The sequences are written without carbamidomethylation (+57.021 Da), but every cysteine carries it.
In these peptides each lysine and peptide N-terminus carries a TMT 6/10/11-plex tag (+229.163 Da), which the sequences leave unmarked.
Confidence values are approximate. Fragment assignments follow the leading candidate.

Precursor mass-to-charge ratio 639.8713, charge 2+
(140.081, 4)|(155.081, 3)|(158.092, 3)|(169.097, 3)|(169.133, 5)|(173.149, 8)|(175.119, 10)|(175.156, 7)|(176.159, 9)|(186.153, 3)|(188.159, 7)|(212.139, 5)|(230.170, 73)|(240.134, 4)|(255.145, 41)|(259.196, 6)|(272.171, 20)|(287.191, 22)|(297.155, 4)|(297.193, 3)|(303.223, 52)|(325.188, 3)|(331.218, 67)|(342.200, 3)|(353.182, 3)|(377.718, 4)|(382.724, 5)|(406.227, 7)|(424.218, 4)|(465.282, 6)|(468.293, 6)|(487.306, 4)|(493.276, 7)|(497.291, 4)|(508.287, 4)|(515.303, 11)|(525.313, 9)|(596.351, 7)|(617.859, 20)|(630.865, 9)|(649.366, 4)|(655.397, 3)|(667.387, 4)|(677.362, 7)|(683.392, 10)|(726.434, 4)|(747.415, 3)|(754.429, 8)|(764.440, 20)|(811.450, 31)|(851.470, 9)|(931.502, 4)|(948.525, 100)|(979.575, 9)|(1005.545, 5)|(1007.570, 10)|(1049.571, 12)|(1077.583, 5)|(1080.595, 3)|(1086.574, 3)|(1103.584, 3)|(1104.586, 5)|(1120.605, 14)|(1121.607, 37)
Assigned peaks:
175.12,y1
272.17,y2
468.29,y4
525.31,y5
596.35,y6
667.39,y7
764.44,y8
382.72,y8 2+
851.47,y9
948.53,y10
331.22,b1
515.30,b3
683.39,b5
754.43,b6
811.45,b7
1007.57,b9
158.09,y1-NH3
255.15,y2-NH3
508.29,y5-NH3
747.42,y8-NH3
931.50,y10-NH3
497.29,b3-H2O
303.22,a1
487.31,a3
655.40,a5
726.43,a6
979.58,a9
630.87,precursor-H2O 2+
155.08,int. GP
169.10,int. PA
240.13,int. PAA
297.16,int. PAAG
325.19,int. AGPV
353.18,int. PSPA
424.22,int. PSPAA
493.28,int. PAAGPV
230.17,cleaved tag
Top hit: TPSPAAGPVPR (prob. 0.99)
Modified residues: only the fixed ones; Elemental formula: C54[13C]4H96N15[15N]O16; Calculated mass: 1277.7295 Da; Precursor error: -1.1 ppm; Bond coverage: 9 of 10; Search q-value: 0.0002; Source protein: Inactive phospholipase C-like protein 2 (Plcl2, Q8K394); Residues: 85-95; Protein's organism: Mus musculus; Precursor neutral mass: 1277.728 Da; Residues whose order the peaks leave open: P8-V9

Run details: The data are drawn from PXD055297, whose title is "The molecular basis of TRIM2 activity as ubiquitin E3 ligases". Species listed for the study: Homo sapiens and Mus musculus. Sample conditions: method: TMT isobaric labelling, high pH reversed-phase fractionation, nanoLC-MS/MS DDA; fraction: fraction 7. Peptides were generated by digestion with trypsin. Fragmentation was carried out by HCD.